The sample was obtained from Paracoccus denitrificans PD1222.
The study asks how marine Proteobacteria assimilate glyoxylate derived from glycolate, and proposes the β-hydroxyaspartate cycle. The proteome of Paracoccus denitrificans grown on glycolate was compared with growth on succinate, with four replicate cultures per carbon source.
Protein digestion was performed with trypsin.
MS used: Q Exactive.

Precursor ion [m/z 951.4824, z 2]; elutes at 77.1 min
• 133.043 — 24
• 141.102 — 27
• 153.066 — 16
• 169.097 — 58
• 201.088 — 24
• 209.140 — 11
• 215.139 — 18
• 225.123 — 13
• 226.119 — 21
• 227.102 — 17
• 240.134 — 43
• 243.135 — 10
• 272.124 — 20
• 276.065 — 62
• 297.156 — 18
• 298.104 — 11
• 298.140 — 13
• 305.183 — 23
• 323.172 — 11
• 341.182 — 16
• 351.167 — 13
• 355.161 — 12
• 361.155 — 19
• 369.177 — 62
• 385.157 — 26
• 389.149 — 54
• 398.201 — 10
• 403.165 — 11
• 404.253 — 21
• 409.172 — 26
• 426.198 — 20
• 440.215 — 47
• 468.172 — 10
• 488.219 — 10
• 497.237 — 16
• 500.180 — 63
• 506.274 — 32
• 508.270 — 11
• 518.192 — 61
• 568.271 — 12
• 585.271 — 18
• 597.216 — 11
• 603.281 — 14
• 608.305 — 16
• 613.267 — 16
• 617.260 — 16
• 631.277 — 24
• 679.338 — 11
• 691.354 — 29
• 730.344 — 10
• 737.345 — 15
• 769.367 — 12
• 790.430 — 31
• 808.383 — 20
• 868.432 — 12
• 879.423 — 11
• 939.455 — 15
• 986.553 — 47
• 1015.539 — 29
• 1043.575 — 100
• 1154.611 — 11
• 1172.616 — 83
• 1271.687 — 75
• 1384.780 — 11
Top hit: EIC(cam)DIVEGPVSAEVVASK (99%)
Modifications: carbamidomethylation on C3; Error: +2.7 ppm; Cleavages seen: 10 of 17; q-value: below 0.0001; From protein: Probable transaldolase (tal, A1B4Z2); Location: 45-62; Precursor neutral mass: 1900.950 Da; Order taken from the database: E1-I2, P9-V10, S11-V14, A16-K18
Labelled peaks:
- y_3, 305.183
- y_4, 404.253
- y_8, 790.430
- y_10, 986.553
- y_11, 1043.575
- y_12, 1172.616
- y_13, 1271.687
- y_14, 1384.780
- b_2, 243.135
- b_3, 403.165
- b_4, 518.192
- b_5, 631.277
- b_6, 730.344
- y_12-H2O, 1154.611
- b_2-H2O, 225.123
- b_3-H2O, 385.157
- b_4-H2O, 500.180
- b_5-H2O, 613.267
- a_2, 215.139
- a_5, 603.281
- int(AE), 201.088
- int(C(cam)D), 276.065
- int(GPVS), 341.182
- int(IC(cam)D), 389.149
- int(C(cam)DIV), 488.219
- imm(C(cam)), 133.043